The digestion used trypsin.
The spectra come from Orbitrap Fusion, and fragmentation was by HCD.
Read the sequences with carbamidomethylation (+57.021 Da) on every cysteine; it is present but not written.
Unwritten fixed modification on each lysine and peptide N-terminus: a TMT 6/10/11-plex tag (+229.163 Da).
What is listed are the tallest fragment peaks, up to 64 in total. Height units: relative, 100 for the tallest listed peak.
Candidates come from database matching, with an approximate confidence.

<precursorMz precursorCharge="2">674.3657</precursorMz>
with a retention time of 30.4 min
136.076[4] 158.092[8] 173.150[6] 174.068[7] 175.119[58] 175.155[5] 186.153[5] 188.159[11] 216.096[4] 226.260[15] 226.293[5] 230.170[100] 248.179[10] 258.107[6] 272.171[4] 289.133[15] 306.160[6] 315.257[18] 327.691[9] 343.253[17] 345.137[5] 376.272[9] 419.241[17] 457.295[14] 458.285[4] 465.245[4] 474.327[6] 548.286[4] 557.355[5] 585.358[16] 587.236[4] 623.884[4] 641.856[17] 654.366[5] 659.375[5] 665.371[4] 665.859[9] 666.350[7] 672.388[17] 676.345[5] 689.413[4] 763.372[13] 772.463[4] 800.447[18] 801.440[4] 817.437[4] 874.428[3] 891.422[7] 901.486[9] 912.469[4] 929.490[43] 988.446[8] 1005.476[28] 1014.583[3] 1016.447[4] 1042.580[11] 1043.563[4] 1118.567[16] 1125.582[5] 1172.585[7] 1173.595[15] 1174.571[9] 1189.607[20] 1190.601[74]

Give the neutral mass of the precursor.
That works out to 1346.717 Da: (m/z − 1.00728) × 2.

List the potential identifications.
* LNQSQEIMR, 0.99

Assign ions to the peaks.
- 175.12: y1
- 306.16: y2
- 419.24: y3
- 548.29: y4
- 676.35: y5
- 763.37: y6
- 891.42: y7
- 1005.48: y8
- 343.25: b1
- 457.30: b2
- 585.36: b3
- 672.39: b4
- 800.45: b5
- 929.49: b6
- 1042.58: b7
- 1173.60: b8
- 158.09: y1-NH3
- 289.13: y2-NH3
- 988.45: y8-NH3
- 654.37: b4-H2O
- 912.47: b6-NH3
- 315.26: a1
- 557.36: a3
- 1014.58: a7
- 665.37: precursor-H2O++
- 665.86: precursor-NH3++
- 216.10: internal-QS
- 258.11: internal-QE
- 230.17: tag ion

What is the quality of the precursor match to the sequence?
-0.8 ppm, based on a calculated m/z of 674.3662.

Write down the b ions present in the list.
b1, b2, b3, b4, b5, b6, b7 and b8.

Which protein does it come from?
V-type proton ATPase 116 kDa subunit a 2 (ATP6V0A2, Q9Y487), residues 437 to 445.